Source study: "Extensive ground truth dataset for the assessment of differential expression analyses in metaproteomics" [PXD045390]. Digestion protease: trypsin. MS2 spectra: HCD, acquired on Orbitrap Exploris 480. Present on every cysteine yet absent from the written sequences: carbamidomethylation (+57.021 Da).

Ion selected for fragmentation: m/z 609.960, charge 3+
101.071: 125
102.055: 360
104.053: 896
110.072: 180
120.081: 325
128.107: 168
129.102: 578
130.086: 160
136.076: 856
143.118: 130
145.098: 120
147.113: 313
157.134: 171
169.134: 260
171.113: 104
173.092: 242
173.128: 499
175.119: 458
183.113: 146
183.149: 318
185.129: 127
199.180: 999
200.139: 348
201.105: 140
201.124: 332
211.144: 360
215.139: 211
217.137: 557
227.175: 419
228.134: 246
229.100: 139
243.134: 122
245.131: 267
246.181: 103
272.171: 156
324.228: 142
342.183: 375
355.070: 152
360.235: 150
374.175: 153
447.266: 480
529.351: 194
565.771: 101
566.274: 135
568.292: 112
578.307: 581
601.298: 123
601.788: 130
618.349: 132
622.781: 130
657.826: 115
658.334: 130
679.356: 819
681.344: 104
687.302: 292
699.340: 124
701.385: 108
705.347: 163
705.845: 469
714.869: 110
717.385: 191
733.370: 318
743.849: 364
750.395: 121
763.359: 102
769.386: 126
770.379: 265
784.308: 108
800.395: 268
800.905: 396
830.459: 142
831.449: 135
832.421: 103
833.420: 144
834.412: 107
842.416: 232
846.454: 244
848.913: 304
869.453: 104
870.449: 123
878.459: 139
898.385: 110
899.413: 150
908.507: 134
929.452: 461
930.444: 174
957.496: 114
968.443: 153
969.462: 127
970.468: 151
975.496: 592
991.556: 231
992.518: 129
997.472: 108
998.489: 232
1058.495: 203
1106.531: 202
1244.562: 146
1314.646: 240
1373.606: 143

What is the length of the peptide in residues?
16 amino acid residues.

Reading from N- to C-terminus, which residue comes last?
R, that is, arginine.

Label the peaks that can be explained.
ion	m/z
y1	175.119
y3	360.235
y4	447.266
y5	578.307
y6	679.356
y7	842.416
y8	929.452
y9	1058.495
y11	1244.562
y11^2+	622.781
y12	1373.606
y12^2+	687.302
y13^2+	743.849
y14^2+	800.395
y15^2+	848.913
y15^3+	566.274
b2	229.100
b3	342.183
b6	699.340
b7	770.379
b8	899.413
b9-H2O	968.443
a2	201.105
int(PLI)	324.228
E immonium	102.055
M immonium	104.053
Y immonium	136.076

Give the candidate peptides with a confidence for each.
MPLIEDAESYTMSGKR
Reliability: almost certain
Close rivals: n/a
Probable co-eluting peptide: IMEIDGSDIVK [z=2] - y1 147.113, b2 245.131, y2 246.181, b3 374.175, y6 618.349, y7 733.370, y8 846.454, y9 975.496